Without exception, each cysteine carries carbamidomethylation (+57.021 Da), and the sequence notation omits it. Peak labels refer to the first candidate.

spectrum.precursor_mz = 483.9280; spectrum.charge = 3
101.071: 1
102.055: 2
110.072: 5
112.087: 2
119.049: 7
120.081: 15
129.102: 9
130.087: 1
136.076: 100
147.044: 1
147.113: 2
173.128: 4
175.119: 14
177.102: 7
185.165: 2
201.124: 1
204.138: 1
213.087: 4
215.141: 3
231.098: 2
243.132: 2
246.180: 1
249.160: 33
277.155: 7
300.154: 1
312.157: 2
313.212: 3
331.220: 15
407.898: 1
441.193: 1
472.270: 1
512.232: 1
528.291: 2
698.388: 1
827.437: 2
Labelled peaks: 175.119 is y1 +R, 331.220 is y2 +R, 472.270 is y8(2+), 277.155 is b2 +YL, 313.212 is y2-18, 528.291 is y4-17, 698.388 is y6-17, 827.437 is y7-17, 249.160 is a2, 173.128 is internal TV-28, 201.124 is internal TV, 213.087 is internal ET-18, 215.141 is internal LE-28, 231.098 is internal ET, 243.132 is internal LE, 300.154 is internal VEA, 102.055 is imm. E, 112.087 is imm. R-17, 136.076 is imm. Y
Interpretation: YLETVEAVVDRR (90%)
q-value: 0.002

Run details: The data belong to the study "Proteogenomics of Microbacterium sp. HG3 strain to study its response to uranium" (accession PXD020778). Species sampled: Microbacterium sp. Recorded for this sample: strain: HG3. Protein digestion was performed with trypsin. Note that the instrument was Q Exactive HF.